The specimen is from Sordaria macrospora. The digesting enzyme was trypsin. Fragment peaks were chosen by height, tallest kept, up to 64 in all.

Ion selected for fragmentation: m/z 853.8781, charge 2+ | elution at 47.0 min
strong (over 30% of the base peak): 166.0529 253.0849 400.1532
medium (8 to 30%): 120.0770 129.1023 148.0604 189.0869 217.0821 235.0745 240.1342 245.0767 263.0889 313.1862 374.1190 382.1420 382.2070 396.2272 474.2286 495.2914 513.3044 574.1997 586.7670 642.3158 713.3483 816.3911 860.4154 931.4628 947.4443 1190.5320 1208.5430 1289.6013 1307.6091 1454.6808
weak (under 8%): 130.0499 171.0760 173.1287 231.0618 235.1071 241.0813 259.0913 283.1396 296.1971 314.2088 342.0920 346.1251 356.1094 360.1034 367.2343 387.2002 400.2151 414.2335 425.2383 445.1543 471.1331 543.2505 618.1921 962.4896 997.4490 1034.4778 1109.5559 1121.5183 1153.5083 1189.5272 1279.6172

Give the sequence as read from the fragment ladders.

With a charge of 2+, the precursor at m/z 853.8781 amounts to 1705.742 Da as a neutral molecule.

y ions: C-terminus first, starting mass water plus a proton (19.018):
y1 166.0529: +147.0351 = M(+15.99)
y2 253.0849: +87.0320 = S
y3 400.1532: +147.0683 = F
MH+ - last y ion: 1306.60 = an unassigned stretch

The b ladder begins at 1.007 (a proton) and is read from the N-terminus:
b2 217.0821: +216.0748 = possibly D + T, or E + S (order not shown)
b3 346.1251: +129.0430 = E
b? 642.3158: +296.1907 = an unassigned stretch
b? 713.3483: +71.0325 = A
b? 860.4154: +147.0671 = F
b? 947.4443: +87.0289 = S
b? 1034.4778: +87.0335 = S
b? 1121.5183: +87.0405 = S
b? 1208.5430: +87.0247 = S
b? 1307.6091: +99.0661 = V
b? 1454.6808: +147.0717 = F
Subtract the last b ion from the whole peptide (MH+, less water): 234.06 = possibly M(+15.99) + S (order not shown)

Together the steps give <216.0748>E<296.1907>AFSSSSVFSM[+15.9949], with each open stretch written as its mass.

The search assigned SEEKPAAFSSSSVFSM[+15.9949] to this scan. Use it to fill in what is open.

The gap of 216.0748 is SE, calculated 216.075.
The gap of 296.1907 is KPA, calculated 296.185.
The peptide's calculated mass is 1705.751 Da.

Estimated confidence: 0.90
Fragment matches: 166.0529: y(1), 189.0869: a(2), 217.0821: b(2), 235.0745: y(2)-H2O, 235.1071: FS internal, 240.1342: PAA internal, 241.0813: EE-H2O internal, 253.0849: y(2), 259.0913: EE internal, 346.1251: b(3), 382.1420: y(3)-H2O, 387.2002: PAAF internal, 400.1532: y(3), 642.3158: b(6), 713.3483: b(7), 860.4154: b(8), 947.4443: b(9), 1034.4778: b(10), 1121.5183: b(11), 1190.5320: b(12)-H2O, 1208.5430: b(12), 1279.6172: a(13), 1289.6013: b(13)-H2O, 1307.6091: b(13), 1454.6808: b(14)